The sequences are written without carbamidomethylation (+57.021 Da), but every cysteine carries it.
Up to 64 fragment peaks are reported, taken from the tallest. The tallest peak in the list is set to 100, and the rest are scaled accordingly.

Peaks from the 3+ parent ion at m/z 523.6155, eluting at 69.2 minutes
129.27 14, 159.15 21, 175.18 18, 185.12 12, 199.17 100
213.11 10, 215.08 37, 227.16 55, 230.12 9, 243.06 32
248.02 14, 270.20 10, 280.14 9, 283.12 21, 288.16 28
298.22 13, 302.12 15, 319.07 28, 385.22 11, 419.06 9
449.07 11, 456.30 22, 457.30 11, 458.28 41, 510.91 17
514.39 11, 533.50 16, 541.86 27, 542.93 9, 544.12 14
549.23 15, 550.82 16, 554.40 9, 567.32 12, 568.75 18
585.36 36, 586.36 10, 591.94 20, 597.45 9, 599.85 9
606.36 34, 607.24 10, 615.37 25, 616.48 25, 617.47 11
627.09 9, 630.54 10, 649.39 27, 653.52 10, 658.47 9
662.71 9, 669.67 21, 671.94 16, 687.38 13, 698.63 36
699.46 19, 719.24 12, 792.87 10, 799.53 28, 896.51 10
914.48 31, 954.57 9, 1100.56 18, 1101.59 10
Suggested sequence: LLIEWDTLEAHTK
Estimated probability: 99%
Bond coverage: 8 of 12
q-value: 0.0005
Measured neutral mass: 1567.825 Da
Order not fixed by the main ion series: T7-L8, H11-K13
Fragment assignments: immonium W = 159.15, a(2) = 199.17, b(2) = 227.16, y(3) = 385.22, y(4) = 456.30, y(9)++ = 550.82, y(5)-H2O = 567.32, y(5) = 585.36, y(5) isotope = 586.36, y(10)-H2O++ = 606.36, y(10)++ = 615.37, y(11)++ = 671.94, y(7) = 799.53, y(8)-H2O = 896.51, y(8) = 914.48, y(9) = 1100.56, y(9) isotope = 1101.59

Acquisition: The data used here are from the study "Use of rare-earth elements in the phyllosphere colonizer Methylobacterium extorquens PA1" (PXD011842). The sample comes from Methylorubrum extorquens PA1. Conditions of this sample: strain: PA1; material: bacterial cells. The digestion used trypsin. Instrument: Orbitrap Fusion (fragmentation by HCD). Fragments were measured at unit resolution, so match them within 0.5 m/z.